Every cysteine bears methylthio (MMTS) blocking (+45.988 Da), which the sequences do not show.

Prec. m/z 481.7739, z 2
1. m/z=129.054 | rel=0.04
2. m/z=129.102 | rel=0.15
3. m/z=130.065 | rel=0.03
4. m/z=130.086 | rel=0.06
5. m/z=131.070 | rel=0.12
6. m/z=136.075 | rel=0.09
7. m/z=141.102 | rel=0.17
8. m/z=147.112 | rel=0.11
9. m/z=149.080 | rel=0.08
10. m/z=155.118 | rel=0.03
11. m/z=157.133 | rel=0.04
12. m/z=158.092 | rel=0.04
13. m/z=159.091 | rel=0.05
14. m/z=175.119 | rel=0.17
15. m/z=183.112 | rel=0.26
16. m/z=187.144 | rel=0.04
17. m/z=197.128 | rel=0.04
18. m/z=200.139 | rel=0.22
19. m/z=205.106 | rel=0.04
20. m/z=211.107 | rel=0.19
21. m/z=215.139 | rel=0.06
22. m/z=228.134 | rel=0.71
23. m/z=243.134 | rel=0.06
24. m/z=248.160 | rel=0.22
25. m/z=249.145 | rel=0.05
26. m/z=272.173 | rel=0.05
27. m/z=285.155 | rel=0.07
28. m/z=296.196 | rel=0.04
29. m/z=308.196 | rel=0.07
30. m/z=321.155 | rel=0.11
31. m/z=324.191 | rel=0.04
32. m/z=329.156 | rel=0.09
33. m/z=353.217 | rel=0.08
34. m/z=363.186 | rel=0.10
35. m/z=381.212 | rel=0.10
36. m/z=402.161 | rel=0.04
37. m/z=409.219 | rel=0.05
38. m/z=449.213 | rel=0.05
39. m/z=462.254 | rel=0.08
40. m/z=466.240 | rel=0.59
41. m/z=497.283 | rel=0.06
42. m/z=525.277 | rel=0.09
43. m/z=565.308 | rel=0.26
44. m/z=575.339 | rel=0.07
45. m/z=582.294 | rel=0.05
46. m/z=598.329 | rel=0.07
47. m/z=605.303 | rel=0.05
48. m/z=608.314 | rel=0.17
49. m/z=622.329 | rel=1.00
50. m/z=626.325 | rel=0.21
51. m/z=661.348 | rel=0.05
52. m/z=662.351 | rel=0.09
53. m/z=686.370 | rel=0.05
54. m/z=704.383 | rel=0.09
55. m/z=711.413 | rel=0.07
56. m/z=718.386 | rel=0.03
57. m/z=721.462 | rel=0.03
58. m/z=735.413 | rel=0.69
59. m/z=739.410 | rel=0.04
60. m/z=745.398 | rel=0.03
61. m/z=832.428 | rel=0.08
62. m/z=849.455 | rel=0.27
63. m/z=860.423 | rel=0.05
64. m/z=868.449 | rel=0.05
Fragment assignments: 175.119: y1 +R, 409.219: y3 +AY, 466.240: y4 +G, 565.308: y5 +V, 622.329: y6 +G, 735.413: y7 +L, 849.455: y8 +N, 228.134: b2 +LN, 158.092: y1-NH3, 321.155: y2-NH3, 449.213: y4-NH3, 605.303: y6-NH3, 718.386: y7-NH3, 832.428: y8-NH3, 211.107: b2-NH3, 324.191: b3-NH3, 381.212: b4-NH3, 200.139: a2, 285.155: internal NLG, 136.075: imm(Y)
Peptide matches:
1) LNLGVGAYR (99%)
Bond coverage: 7 of 8; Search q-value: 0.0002; Precursor neutral mass: 961.533 Da; Order not shown by the fragments: A7-Y8
Probable second peptide in the scan: DGRPVTIELVDTK/3 at m/z 481.60, with 147.112: y1, 248.160: y2, 329.156: b3, 363.186: y3, 462.254: y4, 525.277: b5, 575.339: y5, 626.325: b6, 704.383: y6, 739.410: b7, 868.449: b8

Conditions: Organism of origin: Marchantia polymorpha. Enzyme: trypsin. Mass spectrometer Orbitrap Exploris 480, fragmentation HCD.